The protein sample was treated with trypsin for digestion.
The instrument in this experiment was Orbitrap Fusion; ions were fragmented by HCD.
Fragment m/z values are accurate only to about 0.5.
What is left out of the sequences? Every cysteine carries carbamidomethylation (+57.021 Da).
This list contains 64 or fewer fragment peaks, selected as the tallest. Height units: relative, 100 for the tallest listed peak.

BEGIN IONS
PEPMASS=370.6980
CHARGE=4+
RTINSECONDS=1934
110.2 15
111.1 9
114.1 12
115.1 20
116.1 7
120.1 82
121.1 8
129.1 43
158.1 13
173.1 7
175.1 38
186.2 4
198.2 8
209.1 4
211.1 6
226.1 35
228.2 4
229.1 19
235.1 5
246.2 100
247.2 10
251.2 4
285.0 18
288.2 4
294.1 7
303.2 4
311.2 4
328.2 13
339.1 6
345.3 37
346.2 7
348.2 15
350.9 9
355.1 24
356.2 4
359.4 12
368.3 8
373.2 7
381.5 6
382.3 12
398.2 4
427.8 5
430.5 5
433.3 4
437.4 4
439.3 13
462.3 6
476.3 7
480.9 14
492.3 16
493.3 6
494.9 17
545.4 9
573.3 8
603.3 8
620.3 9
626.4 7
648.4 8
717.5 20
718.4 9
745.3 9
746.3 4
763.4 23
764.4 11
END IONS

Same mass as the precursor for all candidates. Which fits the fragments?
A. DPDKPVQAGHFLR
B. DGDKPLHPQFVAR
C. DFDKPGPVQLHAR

It's B: DGDKPLHPQFVAR. How many b and y ions does each candidate match? 6 for A, 18 for B and 7 for C.

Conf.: near certain, 99%
Annotated peaks:
246.2: y2
120.1: immonium F
175.1: y1
345.3: y3
763.4: b7
717.5: y6
229.1: y2-NH3
494.9: b9^2
492.3: y4
328.2: y3-NH3
158.1: y1-NH3
359.4: y6^2
382.3: b7^2
764.4: b7 iso1
620.3: y5
745.3: b7-H2O
718.4: y6 iso1
603.3: y5-NH3
626.4: b6
173.1: b2
493.3: y4 iso1
427.8: y7^2
398.2: b4-H2O
228.2: y2-H2O
288.2: b3